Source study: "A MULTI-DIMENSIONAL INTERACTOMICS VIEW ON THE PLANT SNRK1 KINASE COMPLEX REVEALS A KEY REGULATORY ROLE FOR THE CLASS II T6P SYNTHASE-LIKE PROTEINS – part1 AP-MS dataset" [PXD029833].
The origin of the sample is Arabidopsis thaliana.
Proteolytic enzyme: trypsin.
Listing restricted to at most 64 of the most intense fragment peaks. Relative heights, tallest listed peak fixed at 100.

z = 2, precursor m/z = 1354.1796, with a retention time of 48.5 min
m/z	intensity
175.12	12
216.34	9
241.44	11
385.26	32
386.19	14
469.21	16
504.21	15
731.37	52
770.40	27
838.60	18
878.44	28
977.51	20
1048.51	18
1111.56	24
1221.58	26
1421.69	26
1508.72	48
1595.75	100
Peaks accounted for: -
Proposed peptide: no reliable match
Precursor neutral mass: 2706.345 Da